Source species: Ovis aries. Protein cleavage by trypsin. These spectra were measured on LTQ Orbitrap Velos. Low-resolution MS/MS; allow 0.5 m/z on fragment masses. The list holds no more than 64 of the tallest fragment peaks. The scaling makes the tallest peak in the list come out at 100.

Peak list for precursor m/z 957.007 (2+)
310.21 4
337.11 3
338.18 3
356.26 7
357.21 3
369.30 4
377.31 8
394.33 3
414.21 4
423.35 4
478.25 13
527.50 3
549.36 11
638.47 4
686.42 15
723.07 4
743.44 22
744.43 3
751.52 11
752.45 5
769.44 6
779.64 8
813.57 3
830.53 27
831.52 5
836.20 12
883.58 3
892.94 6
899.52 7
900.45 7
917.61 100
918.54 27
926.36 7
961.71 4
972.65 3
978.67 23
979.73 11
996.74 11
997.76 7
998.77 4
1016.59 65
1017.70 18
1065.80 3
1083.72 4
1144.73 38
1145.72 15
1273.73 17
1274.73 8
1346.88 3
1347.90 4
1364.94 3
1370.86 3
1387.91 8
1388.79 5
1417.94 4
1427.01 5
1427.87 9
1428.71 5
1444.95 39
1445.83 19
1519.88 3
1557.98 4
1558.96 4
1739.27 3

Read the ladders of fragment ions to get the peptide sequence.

Taking the precursor at m/z 957.007 with its charge of 2+, we get a neutral mass of 1911.999 Da.

Take water plus a proton (19.018) as the start and read the y series from the C-terminus:
y ion 377.31: +358.29 = an unread stretch
y ion 478.25: +100.94 = T
y ion 549.36: +71.11 = A
y ion 686.42: +137.06 = H
y ion 743.44: +57.02 = G
y ion 830.53: +87.09 = S
y ion 917.61: +87.08 = S
y ion 1016.59: +98.98 = V
y ion 1144.73: +128.14 = K/Q
y ion 1273.73: +129.00 = E
y ion 1387.91: +114.18 = N
y ion 1444.95: +57.04 = G
y ion 1557.98: +113.03 = L/I
Going from the last y ion to the whole peptide (MH+): 355.03 = an unread stretch

The b ions, taken from the N-terminus, build up from a proton (1.007):
b ion 356.26: +355.25 = an unread stretch
b ion 769.44: +413.18 = an unread stretch
b ion 996.74: +227.30 = perhaps A + R, or K/Q + V, or L/I + N (order unknown)
b ion 1083.72: +86.98 = S
b ion 1364.94: +281.22 = an unread stretch

Sequence with mass gaps: {355.25}LGNE(K/Q)VSSGHAT{358.29}. Leu and Ile weigh the same, so both are written L.

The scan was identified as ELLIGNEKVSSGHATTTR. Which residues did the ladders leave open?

ELL accounts for the 355.25 gap (calc. 355.211).
TTR accounts for the 358.29 gap (calc. 358.196).
The peptide's calculated mass is 1912.001 Da.

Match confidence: 0.99
Peak identities: 377.31 is y3 | 478.25 is y4 | 549.36 is y5 | 686.42 is y6 | 743.44 is y7 | 830.53 is y8 | 917.61 is y9 | 1016.59 is y10 | 1144.73 is y11 | 1273.73 is y12 | 1387.91 is y13 | 1444.95 is y14 | 723.07 is y14^2 | 1557.98 is y15 | 779.64 is y15^2 | 836.20 is y16^2 | 356.26 is b3 | 769.44 is b7 | 996.74 is b9 | 1083.72 is b10 | 1364.94 is b13 | 813.57 is y8-NH3 | 899.52 is y9-H2O | 1427.87 is y14-NH3 | 883.58 is y17-H2O^2 | 338.18 is b3-H2O | 751.52 is b7-H2O | 978.67 is b9-H2O | 1065.80 is b10-H2O | 1346.88 is b13-H2O | 1347.90 is b13-NH3 | 1417.94 is b14-H2O | 1519.88 is b15-NH3 | 744.43 is y7 M+1 | 831.52 is y8 M+1 | 918.54 is y9 M+1 | 979.73 is b9-H2O M+1 | 997.76 is b9 M+1 | 1017.70 is y10 M+1 | 1145.72 is y11 M+1 | 1274.73 is y12 M+1 | 1388.79 is y13 M+1 | 1428.71 is y14-NH3 M+1 | 1445.83 is y14 M+1 | 1558.96 is y15 M+1